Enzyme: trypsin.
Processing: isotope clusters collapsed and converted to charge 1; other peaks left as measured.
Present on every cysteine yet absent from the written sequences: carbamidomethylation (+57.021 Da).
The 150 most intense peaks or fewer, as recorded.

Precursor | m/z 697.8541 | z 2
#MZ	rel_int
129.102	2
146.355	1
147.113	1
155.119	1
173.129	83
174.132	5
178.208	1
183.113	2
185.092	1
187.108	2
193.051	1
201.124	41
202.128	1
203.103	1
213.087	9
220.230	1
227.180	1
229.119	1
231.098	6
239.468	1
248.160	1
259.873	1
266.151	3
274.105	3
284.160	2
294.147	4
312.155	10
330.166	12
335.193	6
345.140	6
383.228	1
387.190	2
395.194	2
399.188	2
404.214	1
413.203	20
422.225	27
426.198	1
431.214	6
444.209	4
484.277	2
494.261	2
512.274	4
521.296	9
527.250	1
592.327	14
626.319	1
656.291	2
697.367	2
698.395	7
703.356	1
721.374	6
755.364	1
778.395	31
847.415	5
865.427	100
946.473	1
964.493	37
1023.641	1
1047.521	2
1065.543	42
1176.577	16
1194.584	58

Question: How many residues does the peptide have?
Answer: Length: 14 residues.

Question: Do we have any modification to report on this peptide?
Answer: Negative.

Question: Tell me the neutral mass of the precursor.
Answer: The value is 1393.694 Da, the product of (m/z − 1.00728) and 2.

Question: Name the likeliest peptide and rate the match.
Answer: TVETVSGEAVSSTK (secure)

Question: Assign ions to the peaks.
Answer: [(865.427, "y9"), (173.129, "a2"), (1194.584, "y12"), (1065.543, "y11"), (201.124, "b2"), (964.493, "y10"), (778.395, "y8"), (422.225, "y4"), (413.203, "b4-18"), (1176.577, "y12-18"), (592.327, "y6"), (330.166, "b3"), (312.155, "b3-18"), (213.087, "internal-ET-18"), (521.296, "y5"), (431.214, "b4"), (345.140, "internal-SGEA"), (231.098, "internal-ET"), (335.193, "y3"), (721.374, "y7"), (174.132, "a2 iso1"), (847.415, "y9-18"), (512.274, "b5-18"), (274.105, "internal-SGE"), (183.113, "b2-18"), (129.102, "y1-18"), (387.190, "internal-EAVS"), (187.108, "internal-VS"), (248.160, "y2"), (203.103, "internal-ET-28"), (202.128, "b2 iso1"), (147.113, "y1"), (229.119, "internal-VE"), (404.214, "y4-18")]

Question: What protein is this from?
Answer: Speckle targeted PIP5K1A-regulated poly(A) polymerase-like (LOC113496117, A0A7E5VRX5, Trichoplusia ni), residues 748 to 761.

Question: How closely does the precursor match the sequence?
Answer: Since the calculated m/z is 697.8541, the error works out to 0.0 ppm.